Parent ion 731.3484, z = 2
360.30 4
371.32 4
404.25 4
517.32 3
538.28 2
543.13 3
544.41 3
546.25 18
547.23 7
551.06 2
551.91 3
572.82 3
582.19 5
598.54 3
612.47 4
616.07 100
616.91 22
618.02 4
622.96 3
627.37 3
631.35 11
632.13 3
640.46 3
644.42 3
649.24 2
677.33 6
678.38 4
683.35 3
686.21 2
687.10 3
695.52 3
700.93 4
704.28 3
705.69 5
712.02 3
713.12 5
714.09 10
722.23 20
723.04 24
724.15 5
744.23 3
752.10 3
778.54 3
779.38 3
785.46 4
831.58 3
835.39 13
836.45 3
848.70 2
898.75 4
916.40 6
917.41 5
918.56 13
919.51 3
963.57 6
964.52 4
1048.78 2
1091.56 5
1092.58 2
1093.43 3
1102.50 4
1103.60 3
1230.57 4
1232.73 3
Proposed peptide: AEVAQQGTMWQGR
Estimated confidence: firm, 99%
Molecular formula: C61H96N20O20S | Explained intensity: 27% | Source protein: AT-rich interactive domain-containing protein 1A (ARID1A, O14497) | Species: Homo sapiens
Interpreted peaks: 722.23 is parent-H2O++, 546.25 is y4, 835.39 is y7, 631.35 is y11++, 547.23 is y4 iso1, 916.40 is b9, 677.33 is y5, 1091.56 is y9, 1102.50 is b10, 785.46 is b8, 1230.57 is b11, 371.32 is b4, 360.30 is y3, 1103.60 is b10 iso1, 627.37 is b6, 836.45 is y7 iso1, 1092.58 is y9 iso1

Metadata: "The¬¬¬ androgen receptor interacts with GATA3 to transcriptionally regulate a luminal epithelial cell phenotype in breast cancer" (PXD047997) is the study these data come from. The sample is from Homo sapiens. Conditions of this sample: material: breast cancer cell line chromatin; extract: chromatin immunoprecipitation (RIME). The peptides come from proteins digested with trypsin. Spectra were acquired by CID fragmentation; the instrument was LTQ Orbitrap Velos. Fragment tolerance: 0.5 m/z.